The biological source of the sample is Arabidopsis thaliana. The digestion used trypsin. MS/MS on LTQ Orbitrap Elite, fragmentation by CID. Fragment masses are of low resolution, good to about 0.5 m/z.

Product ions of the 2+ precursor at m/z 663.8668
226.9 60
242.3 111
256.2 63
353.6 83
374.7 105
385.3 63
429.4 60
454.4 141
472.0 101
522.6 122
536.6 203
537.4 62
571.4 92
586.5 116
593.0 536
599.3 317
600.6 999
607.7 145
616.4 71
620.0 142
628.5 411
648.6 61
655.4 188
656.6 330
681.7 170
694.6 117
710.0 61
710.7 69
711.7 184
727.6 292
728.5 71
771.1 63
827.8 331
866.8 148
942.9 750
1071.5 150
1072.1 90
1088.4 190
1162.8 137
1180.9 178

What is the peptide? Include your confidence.
AAIEDVQPEKVK
ID confidence: 99%

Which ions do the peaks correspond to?
374.7 y3 +KVK, 600.6 y5 +PE, 827.8 y7 +VQ, 942.9 y8 +D, 472.0 y8^2, 536.6 y9^2 +E, 593.0 y10^2 +I, 628.5 y11^2 +A, 256.2 b3 +AAI, 385.3 b4 +E, 599.3 b6 +DV, 727.6 b7 +Q, 1180.9 b11, 711.7 y6-NH3, 1162.8 b11-H2O

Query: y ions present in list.
y3, y5, y7, y8, y9, y10 and y11.

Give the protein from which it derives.
Organellar oligopeptidase A, chloroplastic/mitochondrial (OOP, Q94AM1), residues 178 to 189 (shared; other genes: 3).

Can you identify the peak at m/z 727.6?
The peak at m/z 727.6 is assigned to b7, which represents the first 7 residues (AAIEDVQ), charge 1+.

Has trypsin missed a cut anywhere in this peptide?
Yes; the enzyme missed 1, after K10.